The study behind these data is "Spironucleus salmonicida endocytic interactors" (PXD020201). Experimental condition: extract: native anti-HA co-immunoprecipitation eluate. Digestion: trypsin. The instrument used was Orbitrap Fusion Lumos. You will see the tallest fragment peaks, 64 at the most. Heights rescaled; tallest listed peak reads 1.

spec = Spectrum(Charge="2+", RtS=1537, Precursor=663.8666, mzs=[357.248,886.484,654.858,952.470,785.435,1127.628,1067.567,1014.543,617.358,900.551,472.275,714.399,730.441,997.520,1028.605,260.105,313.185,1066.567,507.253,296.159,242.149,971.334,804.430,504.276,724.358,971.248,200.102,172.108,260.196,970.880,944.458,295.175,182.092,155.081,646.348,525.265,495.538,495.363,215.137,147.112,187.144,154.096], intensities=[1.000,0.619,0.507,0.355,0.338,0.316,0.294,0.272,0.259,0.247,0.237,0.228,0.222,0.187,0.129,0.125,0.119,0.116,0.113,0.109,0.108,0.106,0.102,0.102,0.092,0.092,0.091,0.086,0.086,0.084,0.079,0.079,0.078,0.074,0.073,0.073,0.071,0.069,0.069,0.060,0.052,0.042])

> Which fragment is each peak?
147.112: y1
260.196: y2
357.248: y3
472.275: y4
714.399: y6
785.435: y7
886.484: y8
1014.543: y9
1127.628: y10
200.102: b2
313.185: b3
997.520: y9-NH3
182.092: b2-H2O
295.175: b3-H2O
296.159: b3-NH3
525.265: b5-NH3
724.358: b7-H2O
952.470: b9-H2O
172.108: a2
654.858: prec-H2O^2
242.149: internal LQ

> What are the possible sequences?
QALQTAEIDPLK
Est. probability: 99%
Further peaks fit a co-eluting peptide: NGQQGLILVETR, 2+, precursor 664.37. Ions: y4 504.276, y5 617.358, y6 730.441, y8 900.551, y9 1028.605